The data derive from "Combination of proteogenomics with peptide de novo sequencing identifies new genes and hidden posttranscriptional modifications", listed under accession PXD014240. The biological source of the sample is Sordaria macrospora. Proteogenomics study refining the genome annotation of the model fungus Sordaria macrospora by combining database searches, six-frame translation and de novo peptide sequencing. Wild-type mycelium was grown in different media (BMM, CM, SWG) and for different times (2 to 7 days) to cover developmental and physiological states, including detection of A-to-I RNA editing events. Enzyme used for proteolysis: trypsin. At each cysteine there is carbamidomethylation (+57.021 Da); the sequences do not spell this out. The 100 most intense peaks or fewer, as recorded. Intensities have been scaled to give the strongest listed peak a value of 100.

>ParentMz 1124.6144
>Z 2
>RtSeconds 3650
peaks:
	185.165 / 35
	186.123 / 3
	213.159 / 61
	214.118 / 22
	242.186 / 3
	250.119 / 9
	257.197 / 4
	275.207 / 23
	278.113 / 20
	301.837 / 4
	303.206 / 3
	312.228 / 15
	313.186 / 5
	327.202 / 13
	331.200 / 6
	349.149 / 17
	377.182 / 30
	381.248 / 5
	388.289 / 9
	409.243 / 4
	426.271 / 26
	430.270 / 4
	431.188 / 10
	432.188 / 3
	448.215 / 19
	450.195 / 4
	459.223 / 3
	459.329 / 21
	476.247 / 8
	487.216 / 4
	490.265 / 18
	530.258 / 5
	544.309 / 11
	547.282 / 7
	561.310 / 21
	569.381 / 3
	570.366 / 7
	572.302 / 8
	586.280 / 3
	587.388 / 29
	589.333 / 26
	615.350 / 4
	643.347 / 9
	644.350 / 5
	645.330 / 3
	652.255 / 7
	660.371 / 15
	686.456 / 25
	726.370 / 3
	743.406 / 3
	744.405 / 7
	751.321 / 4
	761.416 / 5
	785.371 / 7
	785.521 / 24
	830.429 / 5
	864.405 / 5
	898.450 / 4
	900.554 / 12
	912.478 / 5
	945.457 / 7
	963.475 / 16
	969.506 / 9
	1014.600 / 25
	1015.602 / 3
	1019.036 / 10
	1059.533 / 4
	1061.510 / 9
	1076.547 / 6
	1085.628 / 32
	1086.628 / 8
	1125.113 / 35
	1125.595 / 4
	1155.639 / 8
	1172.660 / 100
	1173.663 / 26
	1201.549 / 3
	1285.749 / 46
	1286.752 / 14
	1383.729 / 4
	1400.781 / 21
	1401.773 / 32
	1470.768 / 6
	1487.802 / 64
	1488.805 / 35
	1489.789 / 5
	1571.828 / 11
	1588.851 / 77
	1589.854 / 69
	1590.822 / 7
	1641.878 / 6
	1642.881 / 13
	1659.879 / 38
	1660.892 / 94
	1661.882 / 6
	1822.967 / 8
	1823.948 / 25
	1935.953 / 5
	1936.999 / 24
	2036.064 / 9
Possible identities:
- VIVNYATSDISANDVVQAIKK | very strong
Calculated monoisotopic mass: 2247.2111 Da
Mass error: +1.4 ppm
Matched intensity: 77%
Species: Sordaria macrospora
Precursor neutral mass: 2247.214 Da
Peak assignments:
a2 185.17
internal-VN-CO 186.12
b2 213.16
internal-VN 214.12
internal-IK 242.19
internal-NY-CO 250.12
y2-H2O 257.20
y2 275.21
internal-NY 278.11
b3 312.23
internal-QAI 313.19
internal-IVN 327.20
internal-NYA 349.15
internal-VNY 377.18
y3 388.29
b4-NH3 409.24
b4 426.27
internal-VNYA 448.22
internal-NYAT 450.20
y4 459.33
internal-IVNY 490.27
y5-NH3 570.37
b5-NH3 572.30
y5 587.39
b5 589.33
b6-NH3 643.35
b6-NH3 13C 644.35
b6 660.37
y6 686.46
b7-H2O 743.41
y14^2 744.41
b7 761.42
y7 785.52
y8 900.55
b9-H2O 945.46
b9 963.48
y9 1014.60
y9 13C 1015.60
b10-NH3 1059.53
y10 1085.63
y10 13C 1086.63
y11-NH3 1155.64
y11 1172.66
y11 13C 1173.66
y12 1285.75
y12 13C 1286.75
y13-NH3 1383.73
y13 1400.78
y13 13C 1401.77
y14-NH3 1470.77
y14 1487.80
y14 13C 1488.81
y15-NH3 1571.83
y15 1588.85
y15 13C 1589.85
y16-H2O 1641.88
y16-NH3 1642.88
y16 1659.88
y17 1822.97
y18 1937.00
y19 2036.06